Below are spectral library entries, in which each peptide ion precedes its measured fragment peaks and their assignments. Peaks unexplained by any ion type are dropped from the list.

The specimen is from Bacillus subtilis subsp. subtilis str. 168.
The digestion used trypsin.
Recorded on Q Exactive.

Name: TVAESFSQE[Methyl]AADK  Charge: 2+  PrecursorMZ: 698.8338
101.071 7 [imm Q]
102.055 3 [imm E]
120.081 3 [imm F]
129.102 12 [y1-H2O]
130.087 4 [y1-NH3]
147.113 4 [y1]
173.093 5 [int. AE-CO]
173.129 100 [a2]
201.088 9 [int. AE]
201.124 41 [b2]
262.139 5 [y2]
272.161 10 [b3]
333.178 4 [y3]
404.215 8 [y4]
547.270 4 [y5]
675.324 2 [y6]
762.365 6 [y7]
909.419 5 [y8]
996.454 12 [y9]
1196.532 17 [y11]
ID confidence: 0.90

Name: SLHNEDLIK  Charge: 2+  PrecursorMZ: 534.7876
110.072 88 [imm H]
129.102 60 [y1-H2O]
130.086 71 [y1-NH3]
147.113 100 [y1]
173.128 70 [a2]
201.123 8 [b2]
244.092 7 [int. NE]
251.151 4 [int. LH]
252.110 16 [int. HN]
260.197 21 [y2]
320.172 14 [b3-H2O]
338.183 17 [b3]
359.120 10 [int. NED]
373.282 11 [y3]
381.150 3 [int. HNE]
452.223 5 [b4]
472.203 12 [int. NEDL]
488.314 4 [y4]
496.178 19 [int. HNED]
581.268 8 [b5]
617.351 6 [y5]
696.294 23 [b6]
731.390 27 [y6]
781.382 4 [a7]
809.381 25 [b7]
868.451 22 [y7]
ID confidence: 0.99

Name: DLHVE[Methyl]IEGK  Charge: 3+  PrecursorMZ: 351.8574
101.107 3 [imm K]
102.056 15 [imm E]
110.072 60 [imm H]
129.102 78 [y1-H2O]
130.086 41 [y1-NH3]
147.113 46 [y1]
158.087 5 [y3-H2O^2]
186.124 16 [y2-H2O]
187.071 3 [int. EG]
187.108 8 [y2-NH3]
201.123 31 [a2]
204.135 75 [y2]
209.140 12 [int. HV-CO]
215.139 5 [int. VE[Methyl]-CO]
237.134 12 [int. HV]
243.134 7 [int. VE[Methyl]]
251.149 14 [int. LH]
315.167 100 [y3-H2O]
333.177 28 [y3]
348.166 13 [b3-H2O]
350.218 5 [int. LHV]
362.182 5 [int. HVE[Methyl]-H2O]
366.177 71 [b3]
380.196 3 [int. HVE[Methyl]]
437.250 3 [a4]
446.261 17 [y4]
465.245 34 [b4]
580.309 8 [a5]
608.304 18 [b5]
688.393 5 [y6]
ID confidence: 0.90

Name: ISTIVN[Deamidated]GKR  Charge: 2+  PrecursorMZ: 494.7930
173.129 71 [a2]
175.119 46 [y1]
183.112 35 [b2-H2O]
201.123 45 [b2]
284.160 65 [b3-H2O]
360.234 51 [y3]
475.261 57 [y4]
574.327 100 [y5]
687.417 20 [y6]
788.463 23 [y7]
875.488 57 [y8]
ID confidence: 0.98